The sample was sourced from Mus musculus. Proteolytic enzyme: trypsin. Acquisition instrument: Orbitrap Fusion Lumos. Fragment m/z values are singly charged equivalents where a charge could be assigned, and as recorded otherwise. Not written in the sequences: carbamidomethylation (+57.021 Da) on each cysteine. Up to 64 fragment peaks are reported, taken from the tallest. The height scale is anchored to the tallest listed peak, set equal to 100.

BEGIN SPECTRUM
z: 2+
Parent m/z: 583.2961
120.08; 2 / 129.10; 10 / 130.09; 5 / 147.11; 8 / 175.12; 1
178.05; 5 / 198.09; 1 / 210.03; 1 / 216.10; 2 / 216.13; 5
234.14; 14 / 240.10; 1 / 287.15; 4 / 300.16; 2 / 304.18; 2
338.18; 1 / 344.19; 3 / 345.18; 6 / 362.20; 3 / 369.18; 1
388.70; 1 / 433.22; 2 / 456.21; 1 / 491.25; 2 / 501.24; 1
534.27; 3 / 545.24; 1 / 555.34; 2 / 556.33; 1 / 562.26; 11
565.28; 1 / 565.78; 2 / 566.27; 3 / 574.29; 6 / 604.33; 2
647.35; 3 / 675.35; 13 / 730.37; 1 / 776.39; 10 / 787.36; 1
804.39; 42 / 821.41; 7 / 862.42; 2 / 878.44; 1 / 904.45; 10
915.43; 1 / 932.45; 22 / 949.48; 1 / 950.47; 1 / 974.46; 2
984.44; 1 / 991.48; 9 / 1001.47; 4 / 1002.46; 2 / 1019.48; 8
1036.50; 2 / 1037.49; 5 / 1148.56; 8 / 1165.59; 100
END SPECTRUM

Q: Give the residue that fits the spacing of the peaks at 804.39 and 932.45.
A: For a gap of 128.06, the match is glutamine (Q), with residue mass 128.06.

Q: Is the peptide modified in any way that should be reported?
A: No, there is none to report.

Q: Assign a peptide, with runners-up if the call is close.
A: FREELEQSK [0.99]

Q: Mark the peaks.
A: 147.11 y1, 234.14 y2, 362.20 y3, 491.25 y4, 604.33 y5, 862.42 y7, 304.18 b2, 433.22 b3, 562.26 b4, 675.35 b5, 338.18 b5²⁺, 804.39 b6, 932.45 b7, 1019.48 b8, 129.10 y1-H2O, 130.09 y1-NH3, 216.13 y2-H2O, 344.19 y3-H2O, 345.18 y3-NH3, 287.15 b2-NH3, 545.24 b4-NH3, 787.36 b6-NH3, 915.43 b7-NH3, 1001.47 b8-H2O, 1002.46 b8-NH3, 534.27 a4, 647.35 a5, 776.39 a6, 904.45 a7, 991.48 a8, 574.29 precursor-H2O²⁺, 1165.59 precursor, 198.09 internal-QS-H2O, 216.10 internal-QS, 120.08 imm F

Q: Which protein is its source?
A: Nuclear mitotic apparatus protein 1 (Numa1, E9Q7G0), residues 1377 to 1385.

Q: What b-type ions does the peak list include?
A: b2, b3, b4, b5, b6, b7 and b8.

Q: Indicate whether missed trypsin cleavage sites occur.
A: The enzyme failed to cut after R2, giving a count of 1.